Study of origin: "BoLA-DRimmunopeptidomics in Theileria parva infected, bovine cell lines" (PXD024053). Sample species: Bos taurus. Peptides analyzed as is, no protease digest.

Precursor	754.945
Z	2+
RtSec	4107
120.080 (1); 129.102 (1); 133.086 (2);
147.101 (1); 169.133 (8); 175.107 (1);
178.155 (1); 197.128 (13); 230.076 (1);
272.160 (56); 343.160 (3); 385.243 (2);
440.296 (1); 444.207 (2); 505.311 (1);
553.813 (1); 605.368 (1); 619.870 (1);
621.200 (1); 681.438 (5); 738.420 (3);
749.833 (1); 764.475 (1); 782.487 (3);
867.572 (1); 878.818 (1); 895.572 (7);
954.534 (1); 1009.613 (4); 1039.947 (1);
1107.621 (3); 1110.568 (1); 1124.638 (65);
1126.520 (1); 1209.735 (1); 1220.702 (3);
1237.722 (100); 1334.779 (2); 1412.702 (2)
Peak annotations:
m/z 175.107: y2 +VG
m/z 272.160: y3 +P
m/z 385.243: y4 +L
m/z 440.296: b4
m/z 681.438: b6 +QI
m/z 782.487: b7 +T
m/z 895.572: b8 +I
m/z 1009.613: b9 +N
m/z 505.311: b9(2+)
m/z 1124.638: b10 +D
m/z 1237.722: b11 +L
m/z 1334.779: b12 +P
m/z 764.475: b7-18
m/z 1107.621: b10-17
m/z 553.813: b10-18(2+)
m/z 1220.702: b11-17
m/z 867.572: a8
m/z 1209.735: a11
m/z 169.133: PV-28 internal
m/z 197.128: PV internal
m/z 230.076: ND internal
m/z 343.160: IND internal
m/z 444.207: TIND internal
Candidate sequences:
#1 GILRQITINDLPVG - 0.50
#2 GILRQITLNDLPVG - 0.50
The sequence fits with Ile and with Leu.